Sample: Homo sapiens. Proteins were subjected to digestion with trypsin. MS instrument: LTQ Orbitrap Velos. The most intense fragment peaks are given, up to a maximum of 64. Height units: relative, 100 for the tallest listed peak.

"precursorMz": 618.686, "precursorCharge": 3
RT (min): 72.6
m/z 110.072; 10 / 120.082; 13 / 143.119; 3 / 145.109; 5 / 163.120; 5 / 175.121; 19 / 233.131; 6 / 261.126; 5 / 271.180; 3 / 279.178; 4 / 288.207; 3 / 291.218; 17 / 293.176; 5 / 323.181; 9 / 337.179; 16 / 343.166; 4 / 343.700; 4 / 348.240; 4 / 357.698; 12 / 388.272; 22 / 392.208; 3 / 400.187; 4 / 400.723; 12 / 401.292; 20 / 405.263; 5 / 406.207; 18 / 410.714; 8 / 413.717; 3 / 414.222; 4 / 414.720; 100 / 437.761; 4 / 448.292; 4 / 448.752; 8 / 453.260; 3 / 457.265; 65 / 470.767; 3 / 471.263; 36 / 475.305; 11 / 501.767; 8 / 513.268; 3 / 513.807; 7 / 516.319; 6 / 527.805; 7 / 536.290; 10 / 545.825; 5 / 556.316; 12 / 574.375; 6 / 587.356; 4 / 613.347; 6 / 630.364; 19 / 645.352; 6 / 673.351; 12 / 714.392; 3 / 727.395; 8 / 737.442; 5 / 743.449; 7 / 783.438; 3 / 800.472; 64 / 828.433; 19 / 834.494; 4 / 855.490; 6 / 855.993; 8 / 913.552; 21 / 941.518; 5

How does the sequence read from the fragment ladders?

Precursor m/z 618.686 at 3+ works out to 1853.036 Da neutral mass.

y ions: C-terminus first, starting mass water plus a proton (19.018):
y1 175.121: +156.103 = R
y2 288.207: +113.086 = L/I
y3 401.292: +113.085 = L/I
y4 516.319: +115.027 = D
y5 630.364: +114.045 = N
y6 743.449: +113.085 = L/I
y7 800.472: +57.023 = G
y8 913.552: +113.080 = L/I
From the final y ion to the whole peptide (MH+): 940.49 = a gap that this step does not resolve

The b ions, taken from the N-terminus, build up from a proton (1.007):
b 714.392: +713.385 = a gap that this step does not resolve
b 828.433: +114.041 = N
b 941.518: +113.085 = L/I

What the steps support is <713.385>NLLGLNDLLR; they leave the rest open. Any L could be I.

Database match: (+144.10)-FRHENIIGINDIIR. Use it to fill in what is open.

713.385 = (+144.10)-FRHE (calculated 713.373)
The peptide's calculated mass is 1853.039 Da.

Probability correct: 99%
Fragment assignments:
- imm. H, 110.072
- imm. F, 120.082
- intact tag, 145.109
- y1+, 175.121
- y2-NH3+, 271.180
- y2+, 288.207
- b3++, 293.176
- int IND, 343.166
- b4++, 357.698
- int GIND, 400.187
- y3+, 401.292
- b5-NH3++, 406.207
- b5++, 414.720
- b6++, 471.263
- y4+, 516.319
- b7++, 527.805
- b8++, 556.316
- y5+, 630.364
- b4+, 714.392
- b11++, 727.395
- y6+, 743.449
- y7-NH3+, 783.438
- y7+, 800.472
- b5+, 828.433
- y8+, 913.552
- b6+, 941.518